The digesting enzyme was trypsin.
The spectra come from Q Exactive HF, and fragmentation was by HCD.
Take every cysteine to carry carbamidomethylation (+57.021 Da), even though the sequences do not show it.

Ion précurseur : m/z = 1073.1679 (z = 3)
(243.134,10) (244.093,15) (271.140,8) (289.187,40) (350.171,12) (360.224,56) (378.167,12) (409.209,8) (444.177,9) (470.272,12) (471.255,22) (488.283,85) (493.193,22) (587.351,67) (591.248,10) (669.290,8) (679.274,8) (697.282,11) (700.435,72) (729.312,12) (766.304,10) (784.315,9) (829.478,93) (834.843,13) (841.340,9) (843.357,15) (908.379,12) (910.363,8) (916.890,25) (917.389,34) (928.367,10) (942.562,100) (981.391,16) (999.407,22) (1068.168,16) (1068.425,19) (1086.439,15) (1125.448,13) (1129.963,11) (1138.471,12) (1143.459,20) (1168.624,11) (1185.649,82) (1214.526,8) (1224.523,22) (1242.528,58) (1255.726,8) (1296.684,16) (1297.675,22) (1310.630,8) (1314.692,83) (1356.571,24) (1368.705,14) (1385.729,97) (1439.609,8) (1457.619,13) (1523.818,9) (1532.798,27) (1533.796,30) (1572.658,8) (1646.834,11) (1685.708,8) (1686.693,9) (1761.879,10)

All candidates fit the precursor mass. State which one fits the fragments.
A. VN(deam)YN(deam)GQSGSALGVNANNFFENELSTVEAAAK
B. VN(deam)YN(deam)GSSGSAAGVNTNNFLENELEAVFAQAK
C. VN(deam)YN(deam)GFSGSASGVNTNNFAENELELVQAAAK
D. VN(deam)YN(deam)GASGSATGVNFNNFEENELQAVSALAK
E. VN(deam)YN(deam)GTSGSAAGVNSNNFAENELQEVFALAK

Answer: C

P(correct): 0.95
Fragment matches:
int. EL	243.134
int. EN	244.093
int. GVN	271.140
y3	289.187
a3	350.171
y4	360.224
b3	378.167
y5-NH3	471.255
y5	488.283
b4	493.193
y6	587.351
a6	669.290
b6-H2O	679.274
b6	697.282
y7	700.435
b7-H2O	766.304
b7	784.315
y8	829.478
b8	841.340
b9-H2O	910.363
b9	928.367
y9	942.562
b10-H2O	981.391
b10	999.407
b11-H2O	1068.425
b11	1086.439
b12-H2O	1125.448
b12	1143.459
y11-NH3	1168.624
y11	1185.649
a13	1214.526
b13-H2O	1224.523
b13	1242.528
y12-H2O	1296.684
y12-NH3	1297.675
y12	1314.692
b14	1356.571
y13-NH3	1368.705
y13	1385.729
b15-H2O	1439.609
b15	1457.619
y14	1532.798
y14+i	1533.796
y15	1646.834
b17	1685.708